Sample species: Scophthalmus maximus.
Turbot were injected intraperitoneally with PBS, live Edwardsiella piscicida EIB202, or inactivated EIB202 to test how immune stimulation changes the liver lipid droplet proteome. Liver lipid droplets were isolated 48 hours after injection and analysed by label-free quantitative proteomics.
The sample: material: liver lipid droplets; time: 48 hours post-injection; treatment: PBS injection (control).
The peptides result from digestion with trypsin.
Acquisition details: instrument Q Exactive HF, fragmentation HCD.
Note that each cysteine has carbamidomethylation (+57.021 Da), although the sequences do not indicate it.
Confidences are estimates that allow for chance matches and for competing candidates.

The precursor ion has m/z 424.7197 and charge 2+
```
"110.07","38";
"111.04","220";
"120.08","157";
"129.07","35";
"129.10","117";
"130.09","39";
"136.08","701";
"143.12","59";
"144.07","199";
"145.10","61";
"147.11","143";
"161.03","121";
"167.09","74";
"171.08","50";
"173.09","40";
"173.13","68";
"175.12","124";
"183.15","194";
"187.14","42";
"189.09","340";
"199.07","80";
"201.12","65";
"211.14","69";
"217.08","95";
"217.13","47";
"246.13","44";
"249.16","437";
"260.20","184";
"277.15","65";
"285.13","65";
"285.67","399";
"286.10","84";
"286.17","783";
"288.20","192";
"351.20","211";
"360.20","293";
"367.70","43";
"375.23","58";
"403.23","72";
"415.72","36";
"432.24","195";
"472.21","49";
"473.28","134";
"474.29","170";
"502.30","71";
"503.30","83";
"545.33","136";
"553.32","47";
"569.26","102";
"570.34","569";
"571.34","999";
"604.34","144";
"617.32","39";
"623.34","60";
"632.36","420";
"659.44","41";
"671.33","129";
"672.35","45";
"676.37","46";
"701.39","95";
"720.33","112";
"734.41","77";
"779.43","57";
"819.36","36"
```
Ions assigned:
m/z 147.11: y1 +K
m/z 260.20: y2 +L
m/z 432.24: y4 +GD
m/z 545.33: y5 +L
m/z 632.36: y6 +S
m/z 217.08: b2 +DT
m/z 129.10: y1-H2O
m/z 130.09: y1-NH3
m/z 199.07: b2-H2O
m/z 286.10: b3-H2O
m/z 189.09: a2
m/z 415.72: precursor-H2O++
Suggested sequence: DTSLGDLK
Chance of being right: 99%
Precursor error: -4.6 ppm
Explained intensity: 19%
Bond coverage: 5 of 7
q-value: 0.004